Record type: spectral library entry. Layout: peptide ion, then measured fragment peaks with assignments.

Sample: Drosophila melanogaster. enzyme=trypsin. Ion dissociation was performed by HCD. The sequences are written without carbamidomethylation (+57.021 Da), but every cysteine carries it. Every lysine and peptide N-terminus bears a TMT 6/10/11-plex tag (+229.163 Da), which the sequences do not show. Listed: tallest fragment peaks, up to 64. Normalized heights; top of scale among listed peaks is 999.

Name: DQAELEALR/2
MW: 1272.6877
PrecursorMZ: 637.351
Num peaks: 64
110.072 107
112.087 110 immonium R-NH3
115.087 64
116.071 101
120.081 235
136.076 190
143.082 98
147.113 89
153.066 70
157.134 101
158.093 234 y1-NH3
171.076 64
173.150 63
175.119 806 y1
186.113 92
199.108 95
201.087 60
201.123 60
213.087 146
214.108 139
227.103 101
229.118 81
230.170 553 whole tag
241.082 163
243.134 66
244.166 64
248.181 999
271.177 91 y2-NH3
273.212 82
274.188 78
289.162 311
314.135 81
324.120 95
342.130 132
343.255 66
345.198 174 b1
359.240 202 y3
376.276 131
404.189 100
459.269 103
473.256 104 b2
478.338 104
504.336 114
516.298 68 a3
544.295 115 b3
551.258 99
574.294 67
601.368 136 y5
605.385 92
673.337 447 b4
786.422 278 b5
801.449 73 y7
815.438 73
827.406 83
831.477 64
832.482 112
915.466 275 b6
929.507 216 y8
986.502 206 b7
1044.531 71
1115.575 138
1116.571 256
1118.584 165
1119.581 253
Probability: 99%

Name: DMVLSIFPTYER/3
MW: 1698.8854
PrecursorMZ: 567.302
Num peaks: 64
103.055 111
106.115 81
115.087 53
116.071 77
120.081 999 immonium F
120.736 77
136.076 179 immonium Y
138.600 68
154.061 49
158.093 98 y1-NH3
160.744 51
171.113 132 PT-CO internal
173.129 118 LS-CO internal
175.119 448 y1
181.097 126 PT-H2O internal
199.108 160 PT internal
201.124 69 LS internal
213.740 81
213.746 247
217.134 49
224.508 46
224.515 45
226.119 47
227.086 46
230.170 170 whole tag
237.123 145 TY-CO internal
265.119 196 TY internal
269.125 116
273.212 46
286.464 46
287.135 55 y2-NH3
293.113 109 YE internal
301.983 56
304.162 46 y2
344.161 89 PTY-H2O internal
345.197 580 b1
362.171 52 PTY internal
370.198 58
388.240 72
448.243 239 a2
450.199 69 y3-NH3
467.226 119 y3
476.238 896 b2
491.213 60 PTYE internal
542.315 50
547.311 254 a3
575.306 793 b3
613.227 44
647.316 63 y5-H2O
648.300 50 y5-NH3
660.398 81 a4
665.326 538 y5
688.391 418 b4
757.413 483 b5-H2O
775.421 271 b5
812.393 61 y6
859.129 46
870.501 54 b6-H2O
1051.718 43
1101.532 58
1370.258 49
1412.322 46
1524.119 43
1688.348 49
Probability: 99%

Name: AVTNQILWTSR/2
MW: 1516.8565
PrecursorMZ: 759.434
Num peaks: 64
110.072 350
112.087 62 immonium R-NH3
115.087 53
116.071 60
120.081 487
136.076 394
147.113 340
155.082 62
158.093 95 y1-NH3
159.092 231 immonium W
171.113 63
173.150 99
175.119 345 y1
176.160 56
177.103 90
183.149 62
186.153 53
188.160 73
197.129 50
199.108 79
201.124 54
210.088 64
212.103 115
214.119 54
216.098 51
226.119 53
227.103 55
230.170 999 whole tag
238.082 65
244.093 73
273.213 96 a1
294.182 77
301.208 196 b1
315.259 75
341.145 90
343.255 162
344.157 52
351.204 109
376.277 200
377.239 59
400.277 99 b2
444.303 91
449.747 80
507.292 50
558.346 353
567.381 133
586.414 72
743.426 184 b5
750.932 51
769.442 112
856.512 64 b6
857.514 93
870.489 101
898.485 213
970.600 72
1012.569 79
1069.594 155
1119.606 71
1218.669 57
1289.714 83
1360.746 106
1361.744 166
1363.752 202
1364.754 242
Probability: 99%

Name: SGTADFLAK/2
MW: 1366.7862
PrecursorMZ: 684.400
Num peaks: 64
110.072 105
120.081 72 immonium F
136.076 38
173.150 101
175.119 48
176.160 76
186.153 113
188.160 68
218.150 23
227.859 28
230.171 998 whole tag
248.181 33
288.204 43
289.208 117 a1
293.195 28
301.244 30
317.203 152 b1
329.239 76
334.141 23 ADF internal
345.141 28 GTAD internal
362.222 40
374.224 90 b2
376.276 374 y1
431.246 37
442.324 29
447.277 118 a3
447.314 351 y2
462.262 23
473.294 26
475.272 161 b3
499.345 64
518.316 64 a4
546.309 118 b4
560.398 177 y3
563.336 39
586.379 35
589.351 39
617.310 26
643.327 45 b5-H2O
661.337 999 b5
662.390 36
667.435 42
675.396 89 p-H2O++
707.467 348 y4
780.411 95 a6
790.397 26 b6-H2O
808.405 414 b6
822.496 89 y5
893.495 64 a7
893.533 61 y6
921.490 274 b7
964.533 39 a8
992.526 177 b8
994.577 28 y7
1010.533 62
1051.602 106 y8
1138.633 107
1192.650 34
1194.671 28
1195.661 64
1209.673 168
1210.668 225
1212.680 264
1213.678 354
Probability: 99%

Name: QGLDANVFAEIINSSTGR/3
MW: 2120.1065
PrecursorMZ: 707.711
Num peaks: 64
110.072 144
120.081 999 immonium F
136.076 296
147.113 107
158.093 90 y1-NH3
159.077 50 TG internal
159.092 110
170.093 52
173.129 54
175.119 285 y1
183.150 74
185.165 62
186.088 56 AN internal
187.072 64 DA internal
191.118 79 FA-CO internal
197.129 83
199.181 54
201.088 113 AE internal
201.124 156
202.083 55 NS internal
211.145 55
215.140 61 EI-CO internal
219.113 107 FA internal
227.856 139
230.170 227 whole tag
243.134 82 EI internal
245.182 85
248.182 97
303.146 48
348.156 54 FAE internal
358.229 67 b1
376.276 134
391.237 51
415.251 57 b2
464.259 51
464.761 73
492.301 50
507.252 98 y5
621.297 136 y6
622.301 141
643.364 240 b4
660.382 79
713.440 77
714.401 192 b5
734.379 80 y7
735.385 108
801.447 61
813.402 79
828.443 388 b6
829.446 450
847.464 67 y8
849.467 65
927.512 140 b7
928.517 154 b7 isotope
976.509 48 y9
977.516 68
1048.551 52
1049.545 73
1070.078 58
1133.406 49
1196.621 73
1332.084 53
1491.265 64
1555.215 48
Probability: 99%